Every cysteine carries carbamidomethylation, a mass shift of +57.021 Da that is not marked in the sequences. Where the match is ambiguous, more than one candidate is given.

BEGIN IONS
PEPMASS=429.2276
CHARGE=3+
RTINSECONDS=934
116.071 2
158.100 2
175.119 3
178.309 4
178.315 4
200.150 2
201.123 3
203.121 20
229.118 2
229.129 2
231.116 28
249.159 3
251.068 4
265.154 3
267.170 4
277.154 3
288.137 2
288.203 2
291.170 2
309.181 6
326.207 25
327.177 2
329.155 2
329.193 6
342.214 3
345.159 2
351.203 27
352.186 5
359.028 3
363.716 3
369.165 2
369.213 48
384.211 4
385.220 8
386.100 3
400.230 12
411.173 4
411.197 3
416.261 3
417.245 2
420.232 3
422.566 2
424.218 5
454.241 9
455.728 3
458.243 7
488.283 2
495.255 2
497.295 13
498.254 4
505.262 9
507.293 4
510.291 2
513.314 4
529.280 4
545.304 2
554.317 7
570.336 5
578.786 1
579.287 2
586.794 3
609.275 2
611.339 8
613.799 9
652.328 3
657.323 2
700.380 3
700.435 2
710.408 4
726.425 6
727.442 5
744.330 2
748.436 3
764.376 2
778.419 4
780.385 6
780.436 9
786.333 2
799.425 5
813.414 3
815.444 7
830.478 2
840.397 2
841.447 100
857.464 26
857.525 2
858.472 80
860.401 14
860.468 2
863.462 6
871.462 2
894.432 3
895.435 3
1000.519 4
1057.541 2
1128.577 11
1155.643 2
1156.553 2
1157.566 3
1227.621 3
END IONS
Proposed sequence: LYVNQLDHGAR 90%
PTMs: none
Theoretical neutral mass: 1284.6575 Da
Share of listed intensity explained: 12%
Source protein: Isoform 10 of Dystrobrevin alpha (DTNA, Q9Y4J8-10)
Location: 64-74
Species: Homo sapiens
Observed mass: 1284.661 Da
Residues whose order the peaks leave open: none
What each peak is: 175.119 y1, 229.129 y2-NH3, 249.159 a2, 277.154 b2, 424.218 z4, 455.728 y8++, 505.262 y9++, 507.293 c4, 529.280 c9++, 578.786 z10++, 586.794 y10++, 652.328 z6, 748.436 c6, 780.385 z7, 863.462 c7, 894.432 z8, 895.435 z8+H, 1000.519 c8, 1057.541 c9, 1128.577 c10, 1156.553 z10, 1157.566 z10+H

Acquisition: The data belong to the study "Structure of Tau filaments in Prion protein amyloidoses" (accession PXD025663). The material is from Homo sapiens. Recorded for this sample: material: frontal cortex; clinical group: Alzheimer disease; extract: sarkosyl-insoluble Tau fraction. The peptides result from digestion with trypsin. Instrument and fragmentation method: Orbitrap Fusion Lumos, EThcD.